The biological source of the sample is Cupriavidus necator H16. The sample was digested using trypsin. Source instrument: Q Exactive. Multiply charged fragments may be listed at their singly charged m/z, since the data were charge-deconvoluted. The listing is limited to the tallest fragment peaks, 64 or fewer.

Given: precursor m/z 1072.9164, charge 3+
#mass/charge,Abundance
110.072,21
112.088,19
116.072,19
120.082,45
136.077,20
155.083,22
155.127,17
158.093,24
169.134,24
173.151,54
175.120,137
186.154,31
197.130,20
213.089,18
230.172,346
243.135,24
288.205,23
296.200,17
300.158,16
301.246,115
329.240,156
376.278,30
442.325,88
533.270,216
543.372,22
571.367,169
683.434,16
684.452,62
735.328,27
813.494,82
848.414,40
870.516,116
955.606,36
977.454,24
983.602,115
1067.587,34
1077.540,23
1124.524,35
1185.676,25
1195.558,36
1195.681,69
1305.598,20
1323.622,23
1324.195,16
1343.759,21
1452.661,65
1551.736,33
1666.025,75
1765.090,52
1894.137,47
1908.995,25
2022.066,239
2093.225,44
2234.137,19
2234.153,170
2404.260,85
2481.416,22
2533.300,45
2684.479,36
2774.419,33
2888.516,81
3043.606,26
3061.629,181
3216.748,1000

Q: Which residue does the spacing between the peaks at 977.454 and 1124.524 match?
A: The distance between the peaks is 147.070, which fits the residue mass of phenylalanine (F), 147.068.

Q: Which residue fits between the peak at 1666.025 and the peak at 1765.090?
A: Observed 99.065, residue mass 99.068, matched to valine (V).

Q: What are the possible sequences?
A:
* (tmt)-VLEIEGLPDLK(tmt)VEQAFELSDASAER | 0.99

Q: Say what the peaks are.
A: 112.088 [immonium R-NH3]; 120.082 [immonium F]; 158.093 [y_1-NH3]; 175.120 [y_1]; 213.089 [int. PD]; 230.172 [intact tag]; 243.135 [int. LE]; 300.158 [int. IEG]; 301.246 [a_1]; 329.240 [b_1]; 442.325 [b_2]; 533.270 [y_5]; 543.372 [a_3]; 571.367 [b_3]; 683.434 [int. PDLK(tmt)]; 684.452 [b_4]; 735.328 [y_7]; 813.494 [b_5]; 848.414 [y_8]; 870.516 [b_6]; 955.606 [a_7]; 977.454 [y_9]; 983.602 [b_7]; 1124.524 [y_10]; 1195.558 [y_11]; 1195.681 [b_9]; 1323.622 [y_12]; 1452.661 [y_13]; 1551.736 [y_14]; 1666.025 [b_11]; 1765.090 [b_12]; 1894.137 [b_13]; 1908.995 [y_15]; 2022.066 [y_16]; 2093.225 [b_15]; 2234.153 [y_18]; 2404.260 [y_20]; 2533.300 [y_21]; 2684.479 [b_20]; 2888.516 [y_24]; 3216.748 [precursor]

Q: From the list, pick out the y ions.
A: y1, y5, y7, y8, y9, y10, y11, y12, y13, y14, y15, y16, y18, y20, y21 and y24.